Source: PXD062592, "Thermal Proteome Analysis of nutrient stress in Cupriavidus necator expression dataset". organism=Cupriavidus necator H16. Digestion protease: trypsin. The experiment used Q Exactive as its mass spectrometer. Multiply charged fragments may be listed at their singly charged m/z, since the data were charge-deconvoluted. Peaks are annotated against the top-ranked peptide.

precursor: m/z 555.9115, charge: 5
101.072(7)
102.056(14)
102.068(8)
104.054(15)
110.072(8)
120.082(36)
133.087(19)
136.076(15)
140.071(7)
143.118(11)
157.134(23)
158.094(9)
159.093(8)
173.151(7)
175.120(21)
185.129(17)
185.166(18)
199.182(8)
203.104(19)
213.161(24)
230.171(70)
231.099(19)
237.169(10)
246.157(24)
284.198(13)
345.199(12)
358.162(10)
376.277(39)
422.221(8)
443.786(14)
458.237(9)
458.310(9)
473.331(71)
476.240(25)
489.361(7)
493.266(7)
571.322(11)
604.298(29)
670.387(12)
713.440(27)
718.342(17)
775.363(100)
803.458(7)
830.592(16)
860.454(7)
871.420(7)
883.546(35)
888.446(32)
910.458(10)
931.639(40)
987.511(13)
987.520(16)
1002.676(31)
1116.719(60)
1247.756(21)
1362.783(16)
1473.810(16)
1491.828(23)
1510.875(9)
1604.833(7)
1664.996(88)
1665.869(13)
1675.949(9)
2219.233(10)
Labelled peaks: 376.28 is y1+, 473.33 is y2+, 237.17 is y2++, 830.59 is y3+, 931.64 is y4+, 1002.68 is y5+, 1116.72 is y6+, 1247.76 is y7+, 1362.78 is y8+, 1491.83 is y9+, 1675.95 is y11+, 345.20 is b1+, 476.24 is b2+, 604.30 is b3+, 718.34 is b4+, 775.36 is b5+, 888.45 is b6+, 987.51 is b7+, 1473.81 is y9-H2O+, 871.42 is b6-NH3+, 860.45 is a6+, 157.13 is internal LA-CO, 185.13 is internal LA, 185.17 is internal IV-CO, 213.16 is internal IV, 284.20 is internal VLA, 358.16 is internal IED, 101.07 is Imm-Q, 102.06 is Imm-E, 104.05 is Imm-M, 230.17 is cleaved tag
Best candidate: [TMT6plex]-DMQNGIVLAIEDMNATK[TMT6plex]PK[TMT6plex]
Reliability: 99%
PTMs: a TMT 6/10/11-plex tag on the N-terminus, a TMT 6/10/11-plex tag on K17 and a TMT 6/10/11-plex tag on K19
Chemical formula: C112[13C]12H210N27[15N]3O36S2
Theoretical neutral mass: 2774.5279 Da
Explained intensity: 61%
Bonds covered: 17 of 18
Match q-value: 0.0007
Protein's organism: Cupriavidus necator
Neutral mass: 2774.521 Da
Residues whose order the peaks leave open: A9-I10